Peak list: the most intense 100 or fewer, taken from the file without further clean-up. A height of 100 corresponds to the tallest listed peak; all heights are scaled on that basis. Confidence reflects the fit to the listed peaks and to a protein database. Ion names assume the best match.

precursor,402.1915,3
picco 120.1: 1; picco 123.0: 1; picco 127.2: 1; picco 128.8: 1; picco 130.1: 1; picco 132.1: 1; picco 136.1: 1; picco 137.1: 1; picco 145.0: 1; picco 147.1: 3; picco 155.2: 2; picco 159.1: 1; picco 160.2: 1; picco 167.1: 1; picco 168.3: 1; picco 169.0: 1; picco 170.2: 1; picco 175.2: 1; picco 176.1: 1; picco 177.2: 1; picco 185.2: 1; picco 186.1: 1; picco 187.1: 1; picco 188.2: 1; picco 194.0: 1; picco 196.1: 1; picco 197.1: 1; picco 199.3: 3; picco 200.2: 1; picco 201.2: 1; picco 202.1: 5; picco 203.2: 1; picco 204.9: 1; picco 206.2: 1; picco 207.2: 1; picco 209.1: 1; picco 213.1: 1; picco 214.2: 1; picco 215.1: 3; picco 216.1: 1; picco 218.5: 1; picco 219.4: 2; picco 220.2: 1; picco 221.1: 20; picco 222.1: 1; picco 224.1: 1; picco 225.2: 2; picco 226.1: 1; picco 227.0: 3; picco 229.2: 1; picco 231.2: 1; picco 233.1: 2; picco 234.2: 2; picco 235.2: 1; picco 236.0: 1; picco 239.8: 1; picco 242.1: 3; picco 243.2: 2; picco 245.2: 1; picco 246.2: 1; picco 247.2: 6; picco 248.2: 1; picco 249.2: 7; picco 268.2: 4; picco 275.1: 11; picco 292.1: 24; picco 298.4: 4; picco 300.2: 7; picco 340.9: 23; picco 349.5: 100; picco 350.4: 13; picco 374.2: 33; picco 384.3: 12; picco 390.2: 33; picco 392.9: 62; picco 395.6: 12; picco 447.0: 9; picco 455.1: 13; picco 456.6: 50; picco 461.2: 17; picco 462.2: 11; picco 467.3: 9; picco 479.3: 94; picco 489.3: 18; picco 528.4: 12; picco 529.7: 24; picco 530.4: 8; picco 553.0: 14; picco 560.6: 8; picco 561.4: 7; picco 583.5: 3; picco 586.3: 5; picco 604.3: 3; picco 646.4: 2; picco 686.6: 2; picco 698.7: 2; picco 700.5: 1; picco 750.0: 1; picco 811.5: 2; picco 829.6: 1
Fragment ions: y2 +DR(+10) (300.2); y4 +FK(+8) (583.5); y4(2+) (292.1); y5(2+) +D (349.5); y7(2+) +DV (456.6); y5-H2O(2+) (340.9); b2-H2O (275.1); b4-H2O (489.3); b3-H2O or y6-H2O(2+) (390.2)
Best hit: EYDVDFK(+8)DR(+10)
Conf.: 99%
Next best: none close
Elemental formula: C40[13C]12H75N7[15N]6O19
Monoisotopic mass: 1203.5527 Da
Error: -0.0 ppm
Explained intensity: 36%
Backbone bonds with an ion: 4 of 8
Protein: Foldase protein PrsA (prsA, A6QI23)
Location: 282-290
Species: Staphylococcus aureus
Neutral mass: 1203.553 Da
Order not fixed by the main ion series: E1-Y2, D3-V4, F6-K7, D8-R9

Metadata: The sample was taken from Staphylococcus aureus subsp. aureus str. Newman. The sample: strain: Newman; material: cells; medium: chemically defined medium without methionine; treatment: methionine addition after methionine deprivation; dose: 10 mM methionine. Digest: trypsin. Fragment m/z values are accurate only to about 0.5.